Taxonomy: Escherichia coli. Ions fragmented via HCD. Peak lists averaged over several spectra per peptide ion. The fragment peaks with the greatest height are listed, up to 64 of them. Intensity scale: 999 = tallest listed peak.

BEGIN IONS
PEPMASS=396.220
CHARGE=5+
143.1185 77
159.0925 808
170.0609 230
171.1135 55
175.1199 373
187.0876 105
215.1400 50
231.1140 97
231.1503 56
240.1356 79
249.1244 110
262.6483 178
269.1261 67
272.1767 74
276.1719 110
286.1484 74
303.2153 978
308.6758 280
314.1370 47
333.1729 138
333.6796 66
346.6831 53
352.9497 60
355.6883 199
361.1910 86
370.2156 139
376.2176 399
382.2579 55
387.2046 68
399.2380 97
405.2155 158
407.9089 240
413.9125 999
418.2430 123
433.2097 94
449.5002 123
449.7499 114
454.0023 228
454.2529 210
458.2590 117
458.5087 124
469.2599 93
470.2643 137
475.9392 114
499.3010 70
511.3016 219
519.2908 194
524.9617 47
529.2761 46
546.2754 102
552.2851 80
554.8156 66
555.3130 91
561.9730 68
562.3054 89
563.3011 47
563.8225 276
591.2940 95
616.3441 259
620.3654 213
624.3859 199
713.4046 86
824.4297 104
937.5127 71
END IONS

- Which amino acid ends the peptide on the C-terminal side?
  Arginine, R.

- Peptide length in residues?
  It has 15 residues.

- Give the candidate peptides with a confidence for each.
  {"FKEFWIERPKPTDKR": 0.99}

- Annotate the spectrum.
  159.0925 -> Imm-W | 175.1199 -> y1 | 276.1719 -> b2 | 286.1484 -> int. ER | 303.2153 -> y2 | 308.6758 -> y5²⁺ | 314.1370 -> int. PTD | 376.2176 -> y9³⁺ | 382.2579 -> int. RPK | 387.2046 -> b3-H2O | 399.2380 -> int. IER | 405.2155 -> b3 | 413.9125 -> y10³⁺ | 418.2430 -> y3 | 475.9392 -> y11³⁺ | 499.3010 -> y8²⁺ | 511.3016 -> int. ERPK | 519.2908 -> y4 | 524.9617 -> y12³⁺ | 552.2851 -> b4 | 554.8156 -> y9-H2O²⁺ | 555.3130 -> y9-NH3²⁺ | 563.8225 -> y9²⁺ | 591.2940 -> int. KEFW | 616.3441 -> y5 | 620.3654 -> y10²⁺ | 713.4046 -> y11²⁺